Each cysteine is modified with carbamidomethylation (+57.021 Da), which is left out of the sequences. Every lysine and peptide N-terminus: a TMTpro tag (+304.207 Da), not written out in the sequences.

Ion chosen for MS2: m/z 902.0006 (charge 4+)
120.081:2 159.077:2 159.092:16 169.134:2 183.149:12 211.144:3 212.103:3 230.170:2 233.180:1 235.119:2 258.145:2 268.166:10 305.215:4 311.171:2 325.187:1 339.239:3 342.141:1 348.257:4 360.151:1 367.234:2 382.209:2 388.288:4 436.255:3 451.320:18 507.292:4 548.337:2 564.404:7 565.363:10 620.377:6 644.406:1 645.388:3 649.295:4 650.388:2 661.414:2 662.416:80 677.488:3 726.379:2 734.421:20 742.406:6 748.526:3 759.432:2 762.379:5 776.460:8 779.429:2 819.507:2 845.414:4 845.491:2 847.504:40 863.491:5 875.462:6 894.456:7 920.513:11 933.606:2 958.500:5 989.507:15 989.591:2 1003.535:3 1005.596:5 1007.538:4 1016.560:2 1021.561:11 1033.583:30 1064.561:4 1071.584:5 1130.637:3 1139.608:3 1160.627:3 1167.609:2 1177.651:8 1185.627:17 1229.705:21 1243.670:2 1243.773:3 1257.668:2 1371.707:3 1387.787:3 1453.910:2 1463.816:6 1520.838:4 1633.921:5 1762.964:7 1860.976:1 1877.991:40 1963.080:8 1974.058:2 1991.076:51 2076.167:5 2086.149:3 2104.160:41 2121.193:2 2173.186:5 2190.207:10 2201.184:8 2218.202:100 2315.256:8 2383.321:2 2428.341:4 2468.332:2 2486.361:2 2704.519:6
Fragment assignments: int. TG 159.077, immonium W 159.092, int. PI-CO 183.149, int. PI 211.144, int. NP 212.103, int. PH 235.119, int. GVT 258.145, int. PIG 268.166, cleaved tag 305.215, int. LNP 325.187, int. TGSN 360.151, int. PIGV 367.234, int. NPIG 382.209, b1 436.255, y1 451.320, b2 507.292, y2-NH3 548.337, y2 565.363, b3 620.377, y3-H2O 644.406, y3-NH3 645.388, int. PHGLED 649.295, y3 662.416, b4 734.421, y4-NH3 759.432, y4 776.460, a5 819.507, b5 847.504, y5 863.491, y6 920.513, b6-NH3 1016.560, y7 1021.561, b6 1033.583, y18++ 1071.584, b7 1130.637, y9-NH3 1160.627, y9 1177.651, b8 1229.705, y11 1387.787, b10 1463.816, b11 1520.838, b12 1633.921, b13 1762.964, b14-NH3 1860.976, b14 1877.991, a15 1963.080, b15-NH3 1974.058, b15 1991.076, a16 2076.167, b16-H2O 2086.149, b16 2104.160, a17 2190.207, b17-NH3 2201.184, b17 2218.202, b18 2315.256, b19 2428.341, b20-NH3 2468.332
Possible peptides: {"MALNLWPVPHGLEDLLNPIGVTGSNPNK": "99%"}
Modified residues: only the fixed ones
Elemental formula: C151[13C]14H264N38[15N]4O45S
Calculated monoisotopic mass: 3603.9733 Da
Error: +0.0 ppm
Matched intensity: 81%
Backbone bonds with an ion: 25 of 27
Precursor neutral mass: 3603.973 Da
Order taken from the database: P9-H10, G20-V21

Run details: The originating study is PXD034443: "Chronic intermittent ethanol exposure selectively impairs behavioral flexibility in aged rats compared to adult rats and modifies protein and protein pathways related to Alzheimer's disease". This sample is of Rattus norvegicus origin. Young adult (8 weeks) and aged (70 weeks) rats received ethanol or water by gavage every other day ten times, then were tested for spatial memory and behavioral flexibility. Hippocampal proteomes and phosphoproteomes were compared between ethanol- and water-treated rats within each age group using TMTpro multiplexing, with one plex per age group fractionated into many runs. The proteins underwent trypsin digestion. The data come from Q Exactive HF.